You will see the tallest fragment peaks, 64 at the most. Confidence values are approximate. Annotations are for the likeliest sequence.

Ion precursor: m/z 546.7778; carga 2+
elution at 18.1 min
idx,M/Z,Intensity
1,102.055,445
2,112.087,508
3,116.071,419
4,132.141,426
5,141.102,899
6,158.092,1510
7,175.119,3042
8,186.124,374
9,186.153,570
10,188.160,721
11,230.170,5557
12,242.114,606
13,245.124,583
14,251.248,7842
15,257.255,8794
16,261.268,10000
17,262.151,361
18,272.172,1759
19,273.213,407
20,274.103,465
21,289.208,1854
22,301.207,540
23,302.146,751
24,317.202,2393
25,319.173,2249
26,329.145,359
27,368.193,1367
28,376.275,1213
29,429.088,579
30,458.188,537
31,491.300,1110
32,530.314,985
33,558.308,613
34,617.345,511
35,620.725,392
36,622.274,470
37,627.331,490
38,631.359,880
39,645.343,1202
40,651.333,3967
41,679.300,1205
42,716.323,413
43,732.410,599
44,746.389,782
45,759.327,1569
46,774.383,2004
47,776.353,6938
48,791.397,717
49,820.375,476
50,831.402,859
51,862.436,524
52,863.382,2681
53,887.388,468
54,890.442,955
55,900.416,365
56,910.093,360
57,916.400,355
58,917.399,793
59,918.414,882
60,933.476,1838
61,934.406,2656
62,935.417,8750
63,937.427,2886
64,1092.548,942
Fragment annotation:
m/z 175.119: y1
m/z 262.151: y2
m/z 319.173: y3
m/z 622.274: y6
m/z 679.300: y7
m/z 776.353: y8
m/z 317.202: b1
m/z 558.308: b4
m/z 645.343: b5
m/z 774.383: b6
m/z 831.402: b7
m/z 158.092: y1-NH3
m/z 245.124: y2-NH3
m/z 302.146: y3-NH3
m/z 759.327: y8-NH3
m/z 627.331: b5-H2O
m/z 289.208: a1
m/z 530.314: a4
m/z 617.345: a5
m/z 746.389: a6
m/z 1092.548: parent
m/z 242.114: int(PGS)
m/z 274.103: int(SEG)
m/z 329.145: int(PGSS)
m/z 458.188: int(PGSSE)
m/z 102.055: imm(E)
m/z 112.087: imm(R-NH3)
m/z 230.170: intact tag
Plausible peptides:
- [TMT6plex]-SPGSSEGSR (prob. 99%)
Mods: a TMT 6/10/11-plex tag on the N-terminus
Chemical formula: C40[13C]4H74N13[15N]O18
Monoisotopic mass: 1091.5410 Da
Protein's organism: Mytilus galloprovincialis
Precursor neutral mass: 1091.541 Da
Order not shown by the fragments: none

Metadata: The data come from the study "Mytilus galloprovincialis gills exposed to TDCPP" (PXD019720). Organism of origin: Mytilus galloprovincialis. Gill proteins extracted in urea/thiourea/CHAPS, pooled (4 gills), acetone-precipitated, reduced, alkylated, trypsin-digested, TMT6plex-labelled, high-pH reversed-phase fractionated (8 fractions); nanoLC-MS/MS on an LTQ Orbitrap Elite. Sample details: run type: fraction series; material: gills; mixed conditions: control, solvent control (acetone) and TDCPP 10 µg/L at 7 and 28 days; extract: high pH reversed-phase peptide fraction; fraction: fraction 1. Protease: trypsin. Run on LTQ Orbitrap Elite.